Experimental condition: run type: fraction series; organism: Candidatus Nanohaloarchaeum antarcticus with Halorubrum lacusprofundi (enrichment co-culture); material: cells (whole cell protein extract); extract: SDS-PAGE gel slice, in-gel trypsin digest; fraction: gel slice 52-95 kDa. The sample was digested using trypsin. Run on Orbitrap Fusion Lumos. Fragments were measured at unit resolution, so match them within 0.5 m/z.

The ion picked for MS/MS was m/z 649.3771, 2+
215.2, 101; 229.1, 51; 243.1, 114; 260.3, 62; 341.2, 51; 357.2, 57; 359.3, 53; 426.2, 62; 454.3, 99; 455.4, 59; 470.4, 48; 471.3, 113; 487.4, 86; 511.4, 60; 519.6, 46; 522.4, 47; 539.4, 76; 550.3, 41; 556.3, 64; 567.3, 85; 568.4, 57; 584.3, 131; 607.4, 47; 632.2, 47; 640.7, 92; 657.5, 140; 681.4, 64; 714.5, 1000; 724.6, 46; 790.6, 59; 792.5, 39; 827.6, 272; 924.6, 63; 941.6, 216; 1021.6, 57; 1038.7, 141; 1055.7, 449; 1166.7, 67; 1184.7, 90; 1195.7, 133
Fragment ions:
260.3	y2
359.3	y3
487.4	y4
657.5	y6
714.5	y7
827.6	y8
941.6	y9
1055.7	y10
1184.7	y11
243.1	b2
357.2	b3
471.3	b4
584.3	b5
1038.7	b10
470.4	y4-NH3
924.6	y9-NH3
1166.7	y11-H2O
454.3	b4-NH3
567.3	b5-NH3
681.4	b7-NH3
1021.6	b10-NH3
215.2	a2
556.3	a5
640.7	precursor-H2O^2
Suggested sequence: LENNLGGIQVIK
P(correct): 0.99
Modified residues: none | Chemical formula: C57H100N16O18 | Calculated mass: 1296.7402 Da | Precursor mass error: -0.4 ppm | Intensity explained: 80% | Bond coverage: 9 of 11 | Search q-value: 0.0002 | Precursor neutral mass: 1296.740 Da